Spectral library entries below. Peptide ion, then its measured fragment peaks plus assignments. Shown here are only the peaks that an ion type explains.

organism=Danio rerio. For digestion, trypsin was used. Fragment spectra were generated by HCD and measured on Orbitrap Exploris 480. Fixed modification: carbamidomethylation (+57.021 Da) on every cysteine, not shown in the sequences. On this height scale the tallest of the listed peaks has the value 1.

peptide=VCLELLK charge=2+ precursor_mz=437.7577
```text
129.102 <0.47> "y1-H2O"
130.086 <0.23> "y1-NH3"
133.044 <0.12> "immonium C(cam)"
147.113 <0.39> "y1"
232.113 <0.19> "a2"
260.107 <0.28> "b2"
260.197 <0.22> "y2"
356.219 <0.24> "int(LEL)"
373.190 <0.08> "b3"
373.281 <0.24> "y3"
403.165 <0.53> "int(CLE)"
484.314 <0.11> "y4-H2O"
502.329 <0.28> "y4"
516.253 <0.29> "int(CLEL)"
615.410 <0.72> "y5"
775.439 <1.00> "y6"
```
Certainty: very high

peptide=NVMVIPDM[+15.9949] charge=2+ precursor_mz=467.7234
```text
166.054 <0.42> "y1"
186.124 <0.70> "a2"
214.119 <0.33> "b2"
281.080 <0.32> "y2"
345.160 <0.40> "b3"
360.123 <0.14> "y3-H2O"
378.132 <1.00> "y3"
444.226 <0.21> "b4"
491.213 <0.14> "y4"
```
Certainty: very high

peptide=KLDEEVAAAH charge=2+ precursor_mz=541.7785
```text
110.071 <0.53> "immonium H"
156.077 <1.00> "y1"
209.104 <0.05> "y2-H2O"
214.193 <0.03> "a2"
224.180 <0.03> "b2-H2O"
225.160 <0.03> "b2-NH3"
227.114 <0.26> "y2"
242.187 <0.06> "b2"
245.078 <0.02> "int(DE)"
298.149 <0.12> "y3"
339.204 <0.02> "b3-H2O"
340.190 <0.02> "b3-NH3"
357.215 <0.05> "b3"
358.163 <0.02> "int(LDE)"
369.189 <0.13> "y4"
374.120 <0.06> "int(DEE)"
468.261 <0.08> "y5"
473.188 <0.05> "int(DEEV)"
486.257 <0.02> "b4"
532.773 <0.03> "precursor-H2O^2"
533.266 <0.10> "precursor-NH3^2"
597.297 <0.07> "y6"
714.367 <0.06> "b6"
726.340 <0.07> "y7"
785.403 <0.08> "b7"
823.365 <0.02> "y8-H2O"
838.437 <0.02> "b8-H2O"
841.369 <0.31> "y8"
856.444 <0.13> "b8"
899.478 <0.04> "a9"
909.478 <0.02> "b9-H2O"
927.478 <0.15> "b9"
954.456 <0.17> "y9"
```
Certainty: very high

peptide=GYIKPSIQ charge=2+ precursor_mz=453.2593
```text
130.050 <0.53> "y1-NH3"
136.076 <1.00> "immonium Y"
147.077 <0.55> "y1"
193.097 <0.78> "a2"
221.092 <0.17> "b2"
260.162 <0.08> "y2"
280.166 <0.10> "b5^2"
298.177 <0.12> "int(PSI)"
334.176 <0.06> "b3"
444.244 <0.45> "y4"
555.309 <0.05> "y5-NH3"
572.341 <0.32> "y5"
628.345 <0.06> "b6-H2O"
646.356 <0.15> "b6"
685.422 <0.18> "y6"
```
Certainty: very high